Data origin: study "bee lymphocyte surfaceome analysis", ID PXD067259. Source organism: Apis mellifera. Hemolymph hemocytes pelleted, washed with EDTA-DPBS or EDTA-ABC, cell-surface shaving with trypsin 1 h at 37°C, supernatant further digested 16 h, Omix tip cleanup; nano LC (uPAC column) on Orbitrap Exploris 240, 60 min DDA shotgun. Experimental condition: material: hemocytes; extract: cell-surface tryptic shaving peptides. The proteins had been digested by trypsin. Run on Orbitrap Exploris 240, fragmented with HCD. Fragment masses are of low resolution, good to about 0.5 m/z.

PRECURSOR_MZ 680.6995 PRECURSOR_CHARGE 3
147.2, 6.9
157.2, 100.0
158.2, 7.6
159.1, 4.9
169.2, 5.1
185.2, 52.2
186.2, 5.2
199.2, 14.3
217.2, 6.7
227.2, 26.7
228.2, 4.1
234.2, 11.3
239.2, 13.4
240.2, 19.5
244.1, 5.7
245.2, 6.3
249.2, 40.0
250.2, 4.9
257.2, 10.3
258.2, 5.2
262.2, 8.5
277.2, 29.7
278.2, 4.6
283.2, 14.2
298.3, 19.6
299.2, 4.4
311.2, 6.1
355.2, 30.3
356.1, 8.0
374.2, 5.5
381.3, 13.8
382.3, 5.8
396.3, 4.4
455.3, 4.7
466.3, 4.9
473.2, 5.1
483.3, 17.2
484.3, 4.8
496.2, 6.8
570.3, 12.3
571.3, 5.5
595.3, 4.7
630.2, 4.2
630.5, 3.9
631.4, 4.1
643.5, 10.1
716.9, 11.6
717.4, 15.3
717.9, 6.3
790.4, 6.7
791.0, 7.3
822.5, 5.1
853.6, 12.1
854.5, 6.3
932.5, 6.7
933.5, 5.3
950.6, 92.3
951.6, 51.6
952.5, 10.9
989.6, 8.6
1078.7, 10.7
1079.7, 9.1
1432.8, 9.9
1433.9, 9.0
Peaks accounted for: y1+ +K (147.2), y2+ +S (234.2), y3+ +F (381.3), y4+ +D (496.2), y5+ +F (643.5), y7+ +PL (853.6), y8+ +P (950.6), y9+ +K (1078.7), y12+ +PEQ (1432.8), y12++ (716.9), y13++ +F (790.4), b2+ +AI (185.2), b3+ +L (298.3), y2-NH3+ (217.2), a2+ (157.2), y7+ isotope (854.5), y8+ isotope (951.6), y9+ isotope (1079.7), y12+ isotope (1433.9)
Top hit: AILYFPEQKPPLFDFSK [secure]
Modified residues: none
Elemental formula: C101H146N20O25
Theoretical neutral mass: 2039.0768 Da
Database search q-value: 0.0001
Protein match: Heat shock protein 75 kDa, mitochondrial (LOC550968, A0A7M7RA97)
Species: Apis mellifera
Observed mass: 2039.077 Da
Residues whose order the peaks leave open: A1-I2, P6-Q8, P11-L12